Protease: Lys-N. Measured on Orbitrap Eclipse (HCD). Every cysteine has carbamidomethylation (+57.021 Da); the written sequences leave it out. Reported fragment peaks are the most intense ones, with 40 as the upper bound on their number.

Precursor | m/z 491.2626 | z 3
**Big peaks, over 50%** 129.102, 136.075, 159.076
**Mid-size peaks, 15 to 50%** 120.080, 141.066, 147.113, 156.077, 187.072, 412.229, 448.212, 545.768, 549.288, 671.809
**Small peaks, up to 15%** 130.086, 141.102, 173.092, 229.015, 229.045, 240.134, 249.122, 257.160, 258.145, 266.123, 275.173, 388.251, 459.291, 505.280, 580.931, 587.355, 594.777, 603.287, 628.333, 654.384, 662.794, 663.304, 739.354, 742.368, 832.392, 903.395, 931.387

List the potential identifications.
KQLEEEQQALQK
ID confidence: 0.99
Alternatives: none close

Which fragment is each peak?
147.113 -> y1; 275.173 -> y2; 388.251 -> y3; 459.291 -> y4; 587.355 -> y5; 257.160 -> b2; 628.333 -> b5; 129.102 -> y1-H2O; 130.086 -> y1-NH3; 258.145 -> y2-NH3; 240.134 -> b2-NH3; 120.080 -> b2-H2O++; 739.354 -> b6-H2O

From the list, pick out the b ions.
b2 and b5.

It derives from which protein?
Tropomyosin beta chain (TPM2, P07951), residues 37 to 48.

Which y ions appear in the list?
y1, y2, y3, y4 and y5.